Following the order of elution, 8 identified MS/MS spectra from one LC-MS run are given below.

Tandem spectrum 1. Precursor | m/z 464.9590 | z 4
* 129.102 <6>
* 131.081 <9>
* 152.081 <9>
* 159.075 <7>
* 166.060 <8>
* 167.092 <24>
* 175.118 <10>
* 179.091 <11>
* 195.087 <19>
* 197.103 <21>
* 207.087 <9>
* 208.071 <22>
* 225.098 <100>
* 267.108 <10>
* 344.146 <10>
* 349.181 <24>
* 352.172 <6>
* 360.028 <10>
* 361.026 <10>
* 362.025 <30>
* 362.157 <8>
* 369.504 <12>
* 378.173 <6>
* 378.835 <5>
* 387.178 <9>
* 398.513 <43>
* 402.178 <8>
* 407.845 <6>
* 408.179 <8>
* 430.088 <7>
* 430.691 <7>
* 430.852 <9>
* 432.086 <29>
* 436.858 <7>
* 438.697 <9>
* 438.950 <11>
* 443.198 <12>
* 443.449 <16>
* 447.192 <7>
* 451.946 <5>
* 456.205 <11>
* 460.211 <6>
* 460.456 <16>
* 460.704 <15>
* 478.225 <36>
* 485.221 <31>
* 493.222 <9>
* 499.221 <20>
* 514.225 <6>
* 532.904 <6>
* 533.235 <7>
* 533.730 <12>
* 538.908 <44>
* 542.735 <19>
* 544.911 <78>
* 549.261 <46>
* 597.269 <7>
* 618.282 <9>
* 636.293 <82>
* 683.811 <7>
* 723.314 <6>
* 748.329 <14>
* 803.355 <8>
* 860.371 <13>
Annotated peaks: y1 +R (175.118), y3 +SS (349.181), y4 +E (478.225), y5 +A (549.261), y6 +S (636.293), y7(2+) +H (387.178), y13(2+) (683.811), y13(3+) (456.205), y14(2+) +E (748.329), y14(3+) (499.221), y15(3+) +H (544.911), y16(4+) +H (443.198), b2 +SH (225.098), b3 +H (362.157), b9(2+) (514.225), b10(2+) +G (542.735), b11(3+) +H (407.845), b12(3+) +S (436.858), y4-18 (460.211), y6-18 (618.282), y7-18(2+) (378.173), b2-18 (207.087), b3-18 (344.146), b7-18(2+) (408.179), b10-18(2+) (533.730), a2 (197.103), prec-18(4+) (460.456), prec-17(4+) (460.704), int(SA-28) (131.081), int(SA) (159.075), int(GH-28) (167.092), int(GH) (195.087), int(HE) (267.108), y16(4+)+i (443.449)
Peptide: SHHEDRAGHGHSAESSR
How sure: 0.99
Modifications: none; Calculated monoisotopic mass: 1855.8058 Da

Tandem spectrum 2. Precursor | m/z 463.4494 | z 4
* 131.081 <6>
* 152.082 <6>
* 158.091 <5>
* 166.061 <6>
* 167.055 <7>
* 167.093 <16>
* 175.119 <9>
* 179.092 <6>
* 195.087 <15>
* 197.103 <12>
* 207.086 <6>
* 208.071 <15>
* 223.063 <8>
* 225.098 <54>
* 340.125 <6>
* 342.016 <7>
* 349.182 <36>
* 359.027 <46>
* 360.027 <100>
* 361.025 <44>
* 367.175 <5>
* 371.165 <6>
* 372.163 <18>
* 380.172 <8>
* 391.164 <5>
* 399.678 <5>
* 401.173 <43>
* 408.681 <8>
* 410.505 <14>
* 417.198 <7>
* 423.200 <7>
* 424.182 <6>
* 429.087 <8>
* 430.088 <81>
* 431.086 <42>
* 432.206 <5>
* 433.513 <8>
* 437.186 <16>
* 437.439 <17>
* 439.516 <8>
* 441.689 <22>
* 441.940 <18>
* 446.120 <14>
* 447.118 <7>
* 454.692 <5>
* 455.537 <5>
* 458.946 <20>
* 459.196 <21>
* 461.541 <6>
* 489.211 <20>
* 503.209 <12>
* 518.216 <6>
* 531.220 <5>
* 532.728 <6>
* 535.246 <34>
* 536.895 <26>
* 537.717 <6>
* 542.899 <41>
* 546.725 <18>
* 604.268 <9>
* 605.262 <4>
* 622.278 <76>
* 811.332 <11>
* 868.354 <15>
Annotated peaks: y1 +R (175.119), y3 +SS (349.182), y5 +AD (535.246), y6 +S (622.278), y7(2+) +H (380.172), y8(2+) +G (408.681), y11(3+) +ASH (371.165), y12(3+) +R (423.200), y13(3+) +D (461.541), y15(3+) +DE (542.899), y16(4+) +H (441.689), b2 +SH (225.098), b3 +D (340.125), b7 (811.332), b9(2+) +SH (518.216), b10(2+) +G (546.725), b11(3+) +H (410.505), b12(3+) +S (439.516), y1-17 (158.091), y6-18 (604.268), y8-18(2+) (399.678), b2-18 (207.086), b10-18(2+) (537.717), a2 (197.103), prec-18(4+) (458.946), prec-17(4+) (459.196), y16(4+)+i (441.940)
Peptide: SHDEDRASHGHSADSSR
How sure: 0.99
Modifications: none; Calculated monoisotopic mass: 1849.7688 Da

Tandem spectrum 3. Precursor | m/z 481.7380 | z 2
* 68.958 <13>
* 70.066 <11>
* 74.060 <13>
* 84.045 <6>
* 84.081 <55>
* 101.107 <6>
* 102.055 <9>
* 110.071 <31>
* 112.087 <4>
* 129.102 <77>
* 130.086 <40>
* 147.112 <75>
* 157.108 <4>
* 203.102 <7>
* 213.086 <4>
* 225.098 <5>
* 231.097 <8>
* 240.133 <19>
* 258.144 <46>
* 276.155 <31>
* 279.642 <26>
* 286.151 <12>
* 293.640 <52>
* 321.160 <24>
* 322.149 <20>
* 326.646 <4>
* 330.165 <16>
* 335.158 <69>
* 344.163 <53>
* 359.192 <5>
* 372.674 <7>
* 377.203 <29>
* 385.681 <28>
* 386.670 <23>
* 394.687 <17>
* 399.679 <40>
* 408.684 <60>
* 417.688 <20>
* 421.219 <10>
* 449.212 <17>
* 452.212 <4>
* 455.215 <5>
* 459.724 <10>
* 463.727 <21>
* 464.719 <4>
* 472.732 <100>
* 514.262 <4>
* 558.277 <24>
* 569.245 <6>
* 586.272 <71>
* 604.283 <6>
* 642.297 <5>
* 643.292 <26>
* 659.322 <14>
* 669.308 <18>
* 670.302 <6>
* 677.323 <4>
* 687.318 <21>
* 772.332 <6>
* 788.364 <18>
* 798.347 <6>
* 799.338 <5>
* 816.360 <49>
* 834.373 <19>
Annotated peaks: y1 +K (147.112), y2 +E (276.155), y3 +T (377.203), y4 +H (514.262), y5 +Y (677.323), b2 +RE (286.151), b3 +Y (449.212), b4 +H (586.272), b4(2+) (293.640), b5 +T (687.318), b5(2+) (344.163), b6 +E (816.360), b6(2+) (408.684), y1-18 (129.102), y1-17 (130.086), y2-18 (258.144), y3-18 (359.192), b4-17 (569.245), b5-18 (669.308), b5-18(2+) (335.158), b6-18 (798.347), b6-17 (799.338), b6-18(2+) (399.679), a3 (421.219), a4 (558.277), a5 (659.322), a6 (788.364), prec-18(2+) (472.732), int(TE-28) (203.102), int(TE-18) (213.086), int(TE) (231.097), imm T (74.060), imm E-18 (84.045), imm K-17 (84.081), imm K (101.107), imm E (102.055), imm H (110.071), imm R-17 (112.087)
Peptide: REYHTEK
How sure: 0.99
Modifications: none; Calculated monoisotopic mass: 961.4617 Da

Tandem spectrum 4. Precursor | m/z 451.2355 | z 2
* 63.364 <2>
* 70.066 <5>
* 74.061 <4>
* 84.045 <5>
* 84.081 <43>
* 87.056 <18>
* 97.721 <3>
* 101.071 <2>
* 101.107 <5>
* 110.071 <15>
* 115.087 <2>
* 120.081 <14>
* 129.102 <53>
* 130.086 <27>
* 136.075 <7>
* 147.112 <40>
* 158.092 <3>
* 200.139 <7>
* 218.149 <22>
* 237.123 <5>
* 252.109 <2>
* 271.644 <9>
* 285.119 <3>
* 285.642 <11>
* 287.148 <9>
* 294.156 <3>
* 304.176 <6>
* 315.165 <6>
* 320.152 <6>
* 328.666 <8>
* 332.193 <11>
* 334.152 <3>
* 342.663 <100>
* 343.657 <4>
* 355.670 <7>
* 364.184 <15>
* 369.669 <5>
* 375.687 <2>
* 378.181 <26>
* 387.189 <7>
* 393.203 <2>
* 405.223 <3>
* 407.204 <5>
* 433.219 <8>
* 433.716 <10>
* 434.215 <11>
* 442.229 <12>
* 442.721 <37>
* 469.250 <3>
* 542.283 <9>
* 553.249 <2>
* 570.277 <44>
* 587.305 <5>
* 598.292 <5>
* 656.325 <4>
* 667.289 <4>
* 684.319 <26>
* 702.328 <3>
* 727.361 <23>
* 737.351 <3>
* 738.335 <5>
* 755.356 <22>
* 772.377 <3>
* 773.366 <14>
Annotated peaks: y1 +K (147.112), y2 +A (218.149), y3 +N (332.193), y4 +H (469.250), y5 +E (598.292), b2 +FR (304.176), b3 +E (433.219), b4 +H (570.277), b4(2+) (285.642), b5 +N (684.319), b5(2+) (342.663), b6 +A (755.356), b6(2+) (378.181), y1-18 (129.102), y1-17 (130.086), y2-18 (200.139), y3-17 (315.165), b2-17 (287.148), b4-17 (553.249), b5-17 (667.289), b5-17(2+) (334.152), b6-18 (737.351), b6-17 (738.335), b6-17(2+) (369.669), a3 (405.223), a4 (542.283), a5 (656.325), a6 (727.361), prec-18(2+) (442.229), prec-17(2+) (442.721), int(HN) (252.109), imm E-18 (84.045), imm K-17 (84.081), imm N (87.056), imm K (101.107), imm H (110.071), imm F (120.081)
Peptide: FREHNAK
How sure: 0.99
Modifications: none; Calculated monoisotopic mass: 900.4566 Da

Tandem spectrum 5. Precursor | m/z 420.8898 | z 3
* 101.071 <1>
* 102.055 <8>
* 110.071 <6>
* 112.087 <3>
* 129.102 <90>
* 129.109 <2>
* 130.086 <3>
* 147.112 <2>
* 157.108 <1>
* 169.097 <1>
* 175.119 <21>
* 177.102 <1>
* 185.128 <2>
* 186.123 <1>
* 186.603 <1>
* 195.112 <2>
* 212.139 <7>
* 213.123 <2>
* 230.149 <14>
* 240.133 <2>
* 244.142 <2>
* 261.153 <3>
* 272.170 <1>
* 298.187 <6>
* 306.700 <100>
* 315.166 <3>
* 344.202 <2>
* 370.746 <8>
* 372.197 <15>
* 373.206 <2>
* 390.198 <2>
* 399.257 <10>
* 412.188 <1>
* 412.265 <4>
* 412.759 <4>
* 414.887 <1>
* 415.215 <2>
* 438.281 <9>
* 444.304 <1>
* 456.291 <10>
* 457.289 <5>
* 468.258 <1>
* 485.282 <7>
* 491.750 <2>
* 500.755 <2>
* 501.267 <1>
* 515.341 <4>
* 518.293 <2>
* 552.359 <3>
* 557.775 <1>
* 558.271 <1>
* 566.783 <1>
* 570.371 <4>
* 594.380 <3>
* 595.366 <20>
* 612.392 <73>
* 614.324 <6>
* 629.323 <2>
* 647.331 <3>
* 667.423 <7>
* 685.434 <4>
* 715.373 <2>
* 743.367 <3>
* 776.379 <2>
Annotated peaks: y1 +K (147.112), y2 +N (261.153), y3 +E (390.198), y4 +K (518.293), y5 +E (647.331), y6 +E (776.379), b4 (372.197), b4(2+) (186.603), b5 +L (485.282), b6 +E (614.324), b7 +E (743.367), b9(2+) +KE (500.755), b10(2+) +N (557.775), y1-18 (129.102), y1-17 (130.086), y4-17 (501.267), y5-18 (629.323), y5-18(2+) (315.166), b5-17 (468.258), b9-18(2+) (491.750), a4 (344.202), a5 (457.289), a7 (715.373), prec-18(3+) (414.887), prec-17(3+) (415.215), imm E (102.055), imm R-17 (112.087)
Peptide: RGSALEEKENK
How sure: 0.90
Modifications: none; Calculated monoisotopic mass: 1259.6470 Da

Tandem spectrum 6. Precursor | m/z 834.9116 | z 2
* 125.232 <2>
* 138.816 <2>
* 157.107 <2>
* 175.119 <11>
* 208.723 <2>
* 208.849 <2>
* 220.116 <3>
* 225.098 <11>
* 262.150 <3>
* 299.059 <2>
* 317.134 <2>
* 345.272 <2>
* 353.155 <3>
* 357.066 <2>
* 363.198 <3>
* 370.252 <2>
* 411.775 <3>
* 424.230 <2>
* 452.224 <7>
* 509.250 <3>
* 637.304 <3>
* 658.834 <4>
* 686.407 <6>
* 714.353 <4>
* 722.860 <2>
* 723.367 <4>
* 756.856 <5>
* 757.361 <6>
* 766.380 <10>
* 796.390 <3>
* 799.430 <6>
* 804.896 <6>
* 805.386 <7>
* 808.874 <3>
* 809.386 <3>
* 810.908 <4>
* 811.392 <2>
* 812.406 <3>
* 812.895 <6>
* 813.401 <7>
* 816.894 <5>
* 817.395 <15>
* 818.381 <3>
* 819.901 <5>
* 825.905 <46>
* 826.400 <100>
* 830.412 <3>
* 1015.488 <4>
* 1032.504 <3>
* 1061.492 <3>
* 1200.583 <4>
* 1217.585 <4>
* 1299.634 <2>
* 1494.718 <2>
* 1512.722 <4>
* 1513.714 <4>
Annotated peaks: y1 +R (175.119), y2 +S (262.150), y3 +T (363.198), y10 (1032.504), y12 +GQ (1217.585), y13(2+) +V (658.834), y14(2+) +Q (722.860), y15(2+) +S (766.380), b2 +HS (225.098), b3 +Q (353.155), b4 +V (452.224), b5 +G (509.250), b6 +Q (637.304), b15 (1494.718), y1-18 (157.107), y8-17 (830.412), y10-17 (1015.488), y12-17 (1200.583), y13-17 (1299.634), y14-17(2+) (714.353), a4 (424.230), prec-18(2+) (825.905), prec-17(2+) (826.400)
Peptide: HSQVGQGQSSGPRTSR
How sure: 0.99
Modifications: none; Calculated monoisotopic mass: 1667.8088 Da

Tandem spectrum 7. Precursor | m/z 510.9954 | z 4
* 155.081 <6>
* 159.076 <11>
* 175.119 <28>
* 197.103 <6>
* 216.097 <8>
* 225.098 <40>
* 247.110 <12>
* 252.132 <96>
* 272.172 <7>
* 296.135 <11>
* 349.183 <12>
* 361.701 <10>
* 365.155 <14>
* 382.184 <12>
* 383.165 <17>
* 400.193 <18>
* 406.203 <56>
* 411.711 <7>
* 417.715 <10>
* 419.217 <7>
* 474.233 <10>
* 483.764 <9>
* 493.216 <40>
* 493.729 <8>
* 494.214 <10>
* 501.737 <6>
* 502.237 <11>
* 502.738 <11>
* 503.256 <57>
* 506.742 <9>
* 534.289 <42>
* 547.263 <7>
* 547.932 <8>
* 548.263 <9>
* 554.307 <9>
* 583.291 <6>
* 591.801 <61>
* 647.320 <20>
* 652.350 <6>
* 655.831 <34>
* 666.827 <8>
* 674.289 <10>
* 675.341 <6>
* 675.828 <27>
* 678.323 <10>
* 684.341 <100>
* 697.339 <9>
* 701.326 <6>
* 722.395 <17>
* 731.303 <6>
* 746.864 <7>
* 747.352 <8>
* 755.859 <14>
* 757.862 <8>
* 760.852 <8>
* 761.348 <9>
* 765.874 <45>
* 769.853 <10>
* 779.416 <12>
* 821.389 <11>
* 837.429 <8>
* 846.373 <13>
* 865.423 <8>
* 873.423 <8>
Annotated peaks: y1 +R (175.119), y3 +SS (349.183), y4 +G (406.203), y5 +P (503.256), y5(2+) (252.132), y7 +GH (697.339), y9(2+) +IR (483.764), y10(2+) +T (534.289), y11(2+) +D (591.801), y12(2+) +Q (655.831), y13(2+) +G (684.341), y14(2+) +Y (765.874), y16(2+) +SQ (873.423), b2 +HS (225.098), b3 +A (296.135), b4 +S (383.165), b6 +QY (674.289), b7 +G (731.303), b13(2+) (701.326), b14(2+) +H (769.853), y11-17(2+) (583.291), y12-17(2+) (647.320), y13-18(2+) (675.341), y13-17(2+) (675.828), y15-17(2+) (821.389), b4-18 (365.155), b5-18 (493.216), b5-18(2+) (247.110), b14-18(2+) (760.852), b14-17(2+) (761.348), a2 (197.103), prec-17(4+) (506.742), int(PG) (155.081), int(SA) (159.076), int(SQ) (216.097)
Peptide: HSASQYGQDTIRGHPGSSR
How sure: 0.99
Modifications: none; Calculated monoisotopic mass: 2039.9522 Da

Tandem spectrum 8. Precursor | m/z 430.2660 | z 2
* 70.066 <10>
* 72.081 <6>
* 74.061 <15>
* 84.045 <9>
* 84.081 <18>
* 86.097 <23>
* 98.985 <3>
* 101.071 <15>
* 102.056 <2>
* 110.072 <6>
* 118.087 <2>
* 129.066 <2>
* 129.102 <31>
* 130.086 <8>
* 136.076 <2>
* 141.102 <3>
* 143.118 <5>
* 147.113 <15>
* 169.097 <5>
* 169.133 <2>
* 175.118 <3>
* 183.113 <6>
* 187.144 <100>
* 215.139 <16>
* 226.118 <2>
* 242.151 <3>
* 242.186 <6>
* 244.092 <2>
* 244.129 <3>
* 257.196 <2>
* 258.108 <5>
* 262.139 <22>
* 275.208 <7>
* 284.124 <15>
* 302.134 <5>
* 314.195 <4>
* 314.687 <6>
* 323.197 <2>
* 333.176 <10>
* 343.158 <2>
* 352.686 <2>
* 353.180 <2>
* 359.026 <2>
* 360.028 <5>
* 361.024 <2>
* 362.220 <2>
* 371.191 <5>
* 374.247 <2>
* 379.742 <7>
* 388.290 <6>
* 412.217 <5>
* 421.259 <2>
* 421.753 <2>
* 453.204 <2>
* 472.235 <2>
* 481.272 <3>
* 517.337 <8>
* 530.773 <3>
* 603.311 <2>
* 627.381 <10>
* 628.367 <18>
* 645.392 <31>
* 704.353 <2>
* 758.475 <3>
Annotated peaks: y1 +K (147.113), y2 +K (275.208), y3 +L (388.290), y4 +E (517.337), y5 +Q (645.392), y5(2+) (323.197), y6 +L (758.475), y6(2+) (379.742), b2 +TL (215.139), b4 +QE (472.235), y1-18 (129.102), y1-17 (130.086), y2-18 (257.196), y5-18 (627.381), y5-17 (628.367), y5-18(2+) (314.195), y5-17(2+) (314.687), a1 (74.061), a2 (187.144), prec-18(2+) (421.259), prec-17(2+) (421.753), int(LQ) (242.151), int(LK) (242.186), int(QE) (258.108), int(LQE-18) (353.180), int(LQE) (371.191), imm E-18 (84.045), imm K-17 (84.081), imm L/I (86.097), imm Q (101.071), imm E (102.056)
Peptide: TLQELKK
How sure: 0.99
Modifications: none; Calculated monoisotopic mass: 858.5175 Da

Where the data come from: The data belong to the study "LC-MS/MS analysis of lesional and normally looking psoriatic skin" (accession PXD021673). Sample from Homo sapiens. Punch biopsies homogenised in liquid nitrogen, SDC lysis with TCEP/chloroacetamide, trypsin digestion, SDB-RPS StageTip cleanup; nano-LC on C18 column (55 min gradient), Q Exactive Plus DDA with HCD, label-free MaxQuant quantification. Sample details: material: healthy skin; clinical group: healthy volunteer. Proteins were proteolysed with trypsin. Fragmentation was carried out by HCD.